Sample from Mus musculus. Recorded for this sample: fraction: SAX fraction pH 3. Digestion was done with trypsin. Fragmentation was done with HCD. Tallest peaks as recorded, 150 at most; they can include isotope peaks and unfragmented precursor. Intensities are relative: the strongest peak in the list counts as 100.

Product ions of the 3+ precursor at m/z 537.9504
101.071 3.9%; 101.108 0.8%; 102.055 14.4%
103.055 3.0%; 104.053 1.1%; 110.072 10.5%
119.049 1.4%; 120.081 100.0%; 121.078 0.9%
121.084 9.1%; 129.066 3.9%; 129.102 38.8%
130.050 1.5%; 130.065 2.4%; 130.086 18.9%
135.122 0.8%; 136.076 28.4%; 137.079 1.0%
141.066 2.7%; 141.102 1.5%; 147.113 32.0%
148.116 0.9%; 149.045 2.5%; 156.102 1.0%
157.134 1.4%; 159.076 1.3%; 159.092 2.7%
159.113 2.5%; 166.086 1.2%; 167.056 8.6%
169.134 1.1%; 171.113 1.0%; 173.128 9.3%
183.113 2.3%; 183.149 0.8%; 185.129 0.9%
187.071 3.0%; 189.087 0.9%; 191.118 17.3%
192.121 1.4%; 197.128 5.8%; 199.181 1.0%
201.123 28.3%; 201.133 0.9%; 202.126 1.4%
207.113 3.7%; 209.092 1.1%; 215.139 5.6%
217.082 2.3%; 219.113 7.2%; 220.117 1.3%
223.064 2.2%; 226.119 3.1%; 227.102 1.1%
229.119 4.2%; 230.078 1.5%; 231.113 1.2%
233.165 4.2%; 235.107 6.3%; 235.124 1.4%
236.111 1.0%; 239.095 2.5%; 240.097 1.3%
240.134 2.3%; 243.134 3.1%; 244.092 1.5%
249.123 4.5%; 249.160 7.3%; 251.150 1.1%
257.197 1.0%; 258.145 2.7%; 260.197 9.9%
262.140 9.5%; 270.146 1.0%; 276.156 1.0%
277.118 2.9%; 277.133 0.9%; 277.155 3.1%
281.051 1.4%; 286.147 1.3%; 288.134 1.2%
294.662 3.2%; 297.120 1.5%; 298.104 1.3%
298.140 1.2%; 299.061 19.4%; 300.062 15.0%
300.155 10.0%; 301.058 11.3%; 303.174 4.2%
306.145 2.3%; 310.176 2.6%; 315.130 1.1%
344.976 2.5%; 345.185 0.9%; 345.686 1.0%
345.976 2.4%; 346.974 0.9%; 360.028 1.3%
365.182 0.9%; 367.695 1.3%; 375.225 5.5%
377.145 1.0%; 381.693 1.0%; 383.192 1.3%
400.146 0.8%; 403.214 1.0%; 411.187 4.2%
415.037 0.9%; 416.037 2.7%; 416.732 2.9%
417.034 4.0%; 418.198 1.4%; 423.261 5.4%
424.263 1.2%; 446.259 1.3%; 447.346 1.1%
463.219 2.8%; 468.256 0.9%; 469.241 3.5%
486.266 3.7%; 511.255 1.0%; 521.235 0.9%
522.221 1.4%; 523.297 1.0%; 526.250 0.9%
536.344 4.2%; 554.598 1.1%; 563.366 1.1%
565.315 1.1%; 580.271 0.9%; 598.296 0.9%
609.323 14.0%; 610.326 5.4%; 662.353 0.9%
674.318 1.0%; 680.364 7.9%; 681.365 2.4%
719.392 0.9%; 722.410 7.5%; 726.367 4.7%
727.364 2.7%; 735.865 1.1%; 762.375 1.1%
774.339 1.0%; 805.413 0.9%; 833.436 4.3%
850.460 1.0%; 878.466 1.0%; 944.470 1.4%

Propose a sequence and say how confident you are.
KKNDFEQGELYLK
Reliability: secure

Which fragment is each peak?
120.08 (F immonium); 129.10 (b2²⁺); 147.11 (y1); 136.08 (Y immonium); 130.09 (y1-NH3); 102.06 (E immonium); 300.16 (internal-GEL); 260.20 (y2); 121.08 (F immonium isotope); 722.41 (y6); 249.16 (internal-LY-CO); 215.14 (internal-EL-CO); 423.26 (y3); 249.12 (internal-FE-CO); 833.44 (y7-NH3); 536.34 (y4); 101.07 (Q immonium); 486.27 (b4); 469.24 (b4-NH3); 243.13 (internal-EL); 277.16 (internal-LY); 187.07 (internal-GE); 277.12 (internal-FE); 416.73 (y7-H2O²⁺); 463.22 (internal-GELY); 297.12 (internal-EQG-H2O); 230.08 (internal-ND); 235.12 (b4-NH3²⁺); 159.08 (internal-GE-CO); 424.26 (y3 isotope); 315.13 (internal-EQG); 762.38 (b6); 137.08 (Y immonium isotope); 257.20 (b2); 377.15 (internal-NDF); 850.46 (y7); 381.69 (b6²⁺); 148.12 (y1 isotope); 468.26 (b4-H2O); 101.11 (a1)